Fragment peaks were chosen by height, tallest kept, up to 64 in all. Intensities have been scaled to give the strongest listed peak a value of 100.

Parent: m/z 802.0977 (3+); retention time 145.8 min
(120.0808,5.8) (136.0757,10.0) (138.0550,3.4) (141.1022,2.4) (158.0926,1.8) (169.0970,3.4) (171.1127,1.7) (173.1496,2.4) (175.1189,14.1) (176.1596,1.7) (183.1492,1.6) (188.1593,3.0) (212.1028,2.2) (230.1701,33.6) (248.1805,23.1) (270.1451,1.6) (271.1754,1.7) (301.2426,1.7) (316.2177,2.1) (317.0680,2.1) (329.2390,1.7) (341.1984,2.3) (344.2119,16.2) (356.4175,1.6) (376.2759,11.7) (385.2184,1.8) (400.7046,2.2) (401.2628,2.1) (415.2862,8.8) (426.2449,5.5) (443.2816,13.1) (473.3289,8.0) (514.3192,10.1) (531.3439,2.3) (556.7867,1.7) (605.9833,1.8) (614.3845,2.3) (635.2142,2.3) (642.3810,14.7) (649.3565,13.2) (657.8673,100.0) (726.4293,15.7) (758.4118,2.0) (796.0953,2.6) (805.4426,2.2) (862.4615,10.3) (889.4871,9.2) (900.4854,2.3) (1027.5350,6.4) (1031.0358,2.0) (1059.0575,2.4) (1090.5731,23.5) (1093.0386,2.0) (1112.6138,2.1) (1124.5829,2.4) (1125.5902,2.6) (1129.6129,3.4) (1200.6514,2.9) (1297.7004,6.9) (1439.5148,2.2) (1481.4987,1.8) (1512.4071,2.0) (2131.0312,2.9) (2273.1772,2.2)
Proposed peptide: [TMT6plex]-NVAQYGLDPATRYPNLNLR (confidence 90%)
Modifications: a TMT 6/10/11-plex tag on the N-terminus | Precursor error: -6.2 ppm | Matched intensity: 76% | Order taken from the database: L7-D8, P9-R12, P14-N17
Peak assignments: y1 (175.1189), y6 (726.4293), y7 (889.4871), y11²⁺ (657.8673), y18²⁺ (1031.0358), b1 (344.2119), b2 (443.2816), b3 (514.3192), b4 (642.3810), b5 (805.4426), b6 (862.4615), b8 (1090.5731), b12²⁺ (758.4118), b17²⁺ (1059.0575), y1-NH3 (158.0926), y2-NH3 (271.1754), y3-NH3 (385.2184), y9-NH3 (1129.6129), y10-NH3 (1200.6514), y11-NH3 (1297.7004), y11-NH3²⁺ (649.3565), a1 (316.2177), a2 (415.2862), a4 (614.3845), precursor-H2O³⁺ (796.0953), internal PA-CO (141.1022), internal PA (169.0970), internal VA (171.1127), internal PN (212.1028), internal PAT (270.1451), internal PATR (426.2449), Imm-Y (136.0757), intact tag (230.1701)

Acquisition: Species of origin: Homo sapiens. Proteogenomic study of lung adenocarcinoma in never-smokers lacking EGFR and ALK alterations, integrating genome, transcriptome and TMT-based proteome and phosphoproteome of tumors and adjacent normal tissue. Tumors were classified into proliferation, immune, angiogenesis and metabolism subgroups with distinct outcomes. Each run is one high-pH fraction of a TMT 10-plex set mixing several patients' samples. Experimental condition: material: lung tissue; clinical group: never-smoker lung adenocarcinoma without EGFR or ALK alteration; extract: tryptic peptides, high-pH reversed-phase fraction, global proteome; fraction: 24. The digestion used trypsin. The peptide ions were fragmented by HCD; the mass spectrometer was Q Exactive.